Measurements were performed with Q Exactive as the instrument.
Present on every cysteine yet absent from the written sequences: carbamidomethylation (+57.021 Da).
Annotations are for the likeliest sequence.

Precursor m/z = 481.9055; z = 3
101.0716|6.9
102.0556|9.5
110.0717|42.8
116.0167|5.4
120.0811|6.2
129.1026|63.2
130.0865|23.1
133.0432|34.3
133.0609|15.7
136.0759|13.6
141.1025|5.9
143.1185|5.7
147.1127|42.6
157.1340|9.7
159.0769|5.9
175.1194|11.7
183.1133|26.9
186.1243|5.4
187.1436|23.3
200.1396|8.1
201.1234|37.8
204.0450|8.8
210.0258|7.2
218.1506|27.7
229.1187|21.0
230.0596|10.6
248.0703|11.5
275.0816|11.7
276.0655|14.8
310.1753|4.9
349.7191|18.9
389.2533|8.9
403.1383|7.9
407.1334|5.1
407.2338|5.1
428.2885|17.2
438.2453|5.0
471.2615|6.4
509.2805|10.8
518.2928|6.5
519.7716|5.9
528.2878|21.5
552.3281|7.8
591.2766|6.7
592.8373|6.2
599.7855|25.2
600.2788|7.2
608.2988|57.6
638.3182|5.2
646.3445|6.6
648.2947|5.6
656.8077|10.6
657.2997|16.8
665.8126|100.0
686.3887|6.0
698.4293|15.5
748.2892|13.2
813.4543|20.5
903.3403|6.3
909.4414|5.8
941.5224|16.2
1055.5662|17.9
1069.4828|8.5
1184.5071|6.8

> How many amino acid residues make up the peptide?
The peptide is 12 residues long.

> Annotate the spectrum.
y11^2 at 665.81; y1-H2O at 129.10; y10^2 at 608.30; y1 at 147.11; a2 at 201.12; imm C(cam) at 133.04; y2 at 218.15; y10-NH3^2 at 599.79; y1-NH3 at 130.09; y9^2 at 528.29; b2 at 229.12; y7 at 813.45; y6^2 at 349.72; y9 at 1055.57; y4 at 428.29; y11-NH3^2 at 657.30; y8 at 941.52; y6 at 698.43; internal DC at 276.07; internal CN at 275.08; internal DC-CO at 248.07; y11-H2O^2 at 656.81; y2-H2O at 200.14; internal CNQ at 403.14; y10-NH3^2 M+1 at 600.28; imm Q at 101.07; y8^2 at 471.26; y9-NH3^2 at 519.77; y7^2 at 407.23

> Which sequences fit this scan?
#1 LDCNQDNRPLAK, 99%

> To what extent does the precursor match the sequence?
Taking 481.9051 as the calculated m/z, the error equals +0.7 ppm.

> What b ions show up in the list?
b2.

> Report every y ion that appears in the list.
y1, y2, y4, y6, y7, y8, y9, y10 and y11.